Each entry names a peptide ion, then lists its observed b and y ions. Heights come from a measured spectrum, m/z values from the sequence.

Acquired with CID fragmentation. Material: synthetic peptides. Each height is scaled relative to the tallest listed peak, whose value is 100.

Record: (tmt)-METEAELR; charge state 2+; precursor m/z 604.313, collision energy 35
```
{175.119, 4.0} [y1]
{288.203, 75.0} [y2]
{361.211, 6.0} [b1]
{488.283, 26.0} [y4]
{490.253, 14.0} [b2]
{591.301, 4.0} [b3]
{617.325, 2.0} [y5]
{718.373, 12.0} [y6]
{720.344, 33.0} [b4]
{791.381, 18.0} [b5]
{847.416, 9.0} [y7]
{920.423, 100.0} [b6]
{1033.507, 12.0} [b7]
```

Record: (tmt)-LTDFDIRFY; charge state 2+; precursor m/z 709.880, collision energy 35
```
{329.150, 1.0} [y2]
{343.254, 3.0} [b1]
{444.302, 1.0} [b2]
{485.251, 1.0} [y3]
{545.808, 8.0} [b7 2+]
{559.329, 23.0} [b3]
{598.335, 100.0} [y4]
{619.343, 3.0} [b8 2+]
{821.424, 100.0} [b5]
{860.430, 14.0} [y6]
{934.508, 3.0} [b6]
{975.457, 1.0} [y7]
{1076.505, 4.0} [y8]
```

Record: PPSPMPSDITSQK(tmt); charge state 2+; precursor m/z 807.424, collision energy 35
```
{282.145, 16.0} [b3]
{376.276, 32.0} [y1]
{379.198, 3.0} [b4]
{460.766, 1.0} [y6 2+]
{504.334, 16.0} [y2]
{510.238, 22.0} [b5]
{552.809, 61.0} [y8 2+]
{591.366, 34.0} [y3]
{607.291, 40.0} [b6]
{618.329, 12.0} [y9 2+]
{666.855, 21.0} [y10 2+]
{692.414, 48.0} [y4]
{694.323, 9.0} [b7]
{710.371, 34.0} [y11 2+]
{758.898, 49.0} [y12 2+]
{809.350, 1.0} [b8]
{920.525, 14.0} [y6]
{922.434, 5.0} [b9]
{1007.557, 8.0} [y7]
{1023.482, 4.0} [b10]
{1104.610, 100.0} [y8]
{1110.514, 3.0} [b11]
{1235.650, 7.0} [y9]
{1238.572, 5.0} [b12]
{1332.703, 37.0} [y10]
{1419.735, 9.0} [y11]
{1516.788, 3.0} [y12]
```

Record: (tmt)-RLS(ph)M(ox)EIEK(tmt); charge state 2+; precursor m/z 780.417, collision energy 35
```
{376.276, 55.0} [y1]
{386.271, 20.0} [b1]
{499.355, 10.0} [b2]
{505.318, 30.0} [y2]
{528.262, 1.0} [b6 2+]
{587.785, 1.0} [y7 2+]
{618.402, 30.0} [y3]
{666.354, 11.0} [b3]
{747.445, 100.0} [y4]
{813.389, 3.0} [b4]
{894.480, 30.0} [y5]
{942.432, 13.0} [b5]
{1055.516, 21.0} [b6]
{1061.479, 10.0} [y6]
{1174.563, 9.0} [y7]
{1184.558, 27.0} [b7]
```

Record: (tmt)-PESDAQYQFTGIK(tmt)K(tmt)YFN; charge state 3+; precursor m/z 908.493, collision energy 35
```
{456.266, 4.2} [b2]
{579.358, 12.5} [y5 2+]
{635.900, 8.3} [y6 2+]
{658.325, 12.5} [b4]
{664.411, 29.2} [y7 2+]
{714.934, 31.3} [y8 2+]
{729.362, 12.5} [b5]
{788.469, 33.3} [y9 2+]
{800.450, 41.7} [y4]
{852.498, 31.3} [y10 2+]
{857.420, 100.0} [b6]
{934.030, 8.3} [y11 2+]
{962.514, 75.0} [b13 2+]
{1020.484, 45.8} [b7]
{1033.577, 8.3} [y13 2+]
{1091.091, 4.2} [y14 2+]
{1134.607, 10.4} [y15 2+]
{1141.143, 35.4} [b14 2+]
{1148.542, 45.8} [b8]
{1157.708, 29.2} [y5]
{1199.128, 10.4} [y16 2+]
{1222.675, 4.2} [b15 2+]
{1270.792, 4.2} [y6]
{1295.611, 18.8} [b9]
{1296.209, 14.6} [b16 2+]
{1327.814, 20.8} [y7]
{1396.658, 10.4} [b10]
{1428.861, 12.5} [y8]
{1453.680, 6.2} [b11]
{1566.764, 8.3} [b12]
{1575.930, 10.4} [y9]
```

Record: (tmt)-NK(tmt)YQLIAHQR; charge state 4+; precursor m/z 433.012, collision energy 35
```
{175.119, 12.0} [y1]
{220.622, 10.0} [y3 2+]
{256.140, 11.0} [y4 2+]
{289.172, 2.0} [y7 3+]
{303.178, 8.0} [y2]
{312.682, 9.0} [y5 2+]
{343.526, 1.0} [y8 3+]
{344.213, 6.0} [b1]
{351.239, 32.0} [b2 2+]
{369.224, 13.0} [y6 2+]
{440.236, 26.0} [y3]
{462.612, 1.0} [y9 3+]
{476.291, 7.0} [b8 3+]
{496.800, 77.0} [b4 2+]
{511.274, 71.0} [y4]
{514.785, 2.0} [y8 2+]
{518.977, 7.0} [b9 3+]
{553.342, 100.0} [b5 2+]
{609.884, 30.0} [b6 2+]
{624.358, 18.0} [y5]
{645.403, 19.0} [b7 2+]
{737.442, 4.0} [y6]
```

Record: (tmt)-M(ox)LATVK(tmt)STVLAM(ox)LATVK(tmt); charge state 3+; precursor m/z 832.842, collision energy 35
```
{376.276, 100.0} [y1]
{377.206, 20.6} [b1]
{475.344, 32.3} [y2]
{490.290, 2.9} [b2]
{546.338, 5.9} [y8 2+]
{559.854, 11.8} [b6 2+]
{561.327, 5.9} [b3]
{576.392, 64.7} [y3]
{603.370, 8.8} [b7 2+]
{646.396, 5.9} [y10 2+]
{647.429, 70.6} [y4]
{653.894, 23.5} [b8 2+]
{662.374, 17.7} [b4]
{689.912, 5.9} [y11 2+]
{703.428, 44.1} [b9 2+]
{759.970, 64.7} [b10 2+]
{760.513, 85.3} [y5]
{761.443, 29.4} [b5]
{795.489, 94.1} [b11 2+]
{868.541, 5.9} [y12 2+]
{869.006, 61.8} [b12 2+]
{907.548, 14.7} [y6]
{918.076, 11.8} [y13 2+]
{925.548, 64.7} [b13 2+]
{961.067, 79.4} [b14 2+]
{968.599, 11.8} [y14 2+]
{978.586, 23.5} [y7]
{1004.118, 14.7} [y15 2+]
{1011.591, 32.3} [b15 2+]
{1061.125, 38.2} [b16 2+]
{1091.670, 20.6} [y8]
{1118.701, 2.9} [b6]
{1190.738, 5.9} [y9]
{1205.733, 2.9} [b7]
{1405.849, 2.9} [b9]
```

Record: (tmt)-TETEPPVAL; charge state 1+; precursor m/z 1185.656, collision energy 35
```
{460.260, 10.0} [b2]
{496.313, 23.0} [y5]
{561.308, 13.0} [b3]
{690.351, 100.0} [b4]
{787.404, 12.0} [b5]
{884.456, 2.0} [b6]
{983.525, 37.0} [b7]
{1054.562, 44.0} [b8]
```